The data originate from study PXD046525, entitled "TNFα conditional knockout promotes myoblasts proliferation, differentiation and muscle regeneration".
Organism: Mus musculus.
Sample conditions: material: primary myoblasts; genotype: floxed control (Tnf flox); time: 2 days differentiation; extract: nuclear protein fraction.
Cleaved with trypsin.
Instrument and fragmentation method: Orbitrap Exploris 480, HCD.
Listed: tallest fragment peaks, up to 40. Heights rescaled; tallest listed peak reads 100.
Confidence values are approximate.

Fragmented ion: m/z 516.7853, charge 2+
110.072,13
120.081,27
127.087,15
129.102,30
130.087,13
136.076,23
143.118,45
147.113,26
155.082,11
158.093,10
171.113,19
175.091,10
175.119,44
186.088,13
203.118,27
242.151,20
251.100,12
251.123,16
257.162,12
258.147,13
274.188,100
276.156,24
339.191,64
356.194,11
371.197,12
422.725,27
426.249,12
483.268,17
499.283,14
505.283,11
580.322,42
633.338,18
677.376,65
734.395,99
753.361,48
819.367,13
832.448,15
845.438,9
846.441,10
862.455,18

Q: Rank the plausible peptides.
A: GLQGPPGPPGR
Match confidence: very high, 99%
Could also be: n/a

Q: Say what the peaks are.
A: 127.09 = internal-GP-CO; 143.12 = a2+; 155.08 = internal-GP; 158.09 = y1-NH3+; 171.11 = b2+; 175.12 = y1+; 186.09 = internal-QG; 242.15 = internal-LQ; 339.19 = y7++; 356.19 = b4+; 426.25 = y4+; 483.27 = y5+; 580.32 = y6+; 677.38 = y7+; 734.40 = y8+; 862.46 = y9+